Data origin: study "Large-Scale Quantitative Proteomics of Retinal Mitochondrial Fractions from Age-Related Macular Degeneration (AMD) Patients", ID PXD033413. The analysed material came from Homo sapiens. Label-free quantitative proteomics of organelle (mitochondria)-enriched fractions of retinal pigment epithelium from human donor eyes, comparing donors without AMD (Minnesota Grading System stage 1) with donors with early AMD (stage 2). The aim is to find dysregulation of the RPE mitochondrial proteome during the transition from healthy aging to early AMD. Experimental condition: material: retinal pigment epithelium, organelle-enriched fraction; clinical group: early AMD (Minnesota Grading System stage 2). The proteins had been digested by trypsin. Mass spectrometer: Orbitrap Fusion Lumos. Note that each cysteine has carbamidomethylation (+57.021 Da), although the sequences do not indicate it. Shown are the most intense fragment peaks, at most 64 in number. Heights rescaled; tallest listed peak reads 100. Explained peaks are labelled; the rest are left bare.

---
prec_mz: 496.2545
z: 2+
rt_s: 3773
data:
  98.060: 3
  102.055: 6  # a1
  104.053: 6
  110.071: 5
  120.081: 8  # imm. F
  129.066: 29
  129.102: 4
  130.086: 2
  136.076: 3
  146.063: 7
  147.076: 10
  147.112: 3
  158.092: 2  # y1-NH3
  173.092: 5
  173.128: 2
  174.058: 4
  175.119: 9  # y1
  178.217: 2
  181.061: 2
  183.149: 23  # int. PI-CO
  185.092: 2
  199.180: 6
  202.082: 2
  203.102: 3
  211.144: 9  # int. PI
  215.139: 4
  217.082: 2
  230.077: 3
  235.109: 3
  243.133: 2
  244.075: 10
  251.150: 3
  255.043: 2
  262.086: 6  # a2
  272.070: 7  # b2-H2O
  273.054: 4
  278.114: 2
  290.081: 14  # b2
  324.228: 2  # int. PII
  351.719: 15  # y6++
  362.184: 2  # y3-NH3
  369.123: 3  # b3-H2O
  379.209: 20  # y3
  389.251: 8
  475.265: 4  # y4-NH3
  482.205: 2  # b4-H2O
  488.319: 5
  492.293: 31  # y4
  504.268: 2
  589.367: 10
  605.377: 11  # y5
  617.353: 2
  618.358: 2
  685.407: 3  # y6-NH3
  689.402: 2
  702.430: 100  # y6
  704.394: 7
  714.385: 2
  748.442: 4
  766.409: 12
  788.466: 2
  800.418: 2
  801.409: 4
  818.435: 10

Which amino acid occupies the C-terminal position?
Arginine (R)

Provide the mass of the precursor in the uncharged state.
(m/z − 1.00728) × 2 = 990.494 Da.

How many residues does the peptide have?
The peptide has 8 residues.

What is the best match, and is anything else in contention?
1) ECPIIGFR (prob. 0.99)

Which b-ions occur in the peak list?
b2.

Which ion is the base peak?
m/z 702.430 represents y6, namely the last 6 residues (PIIGFR), charge 1+.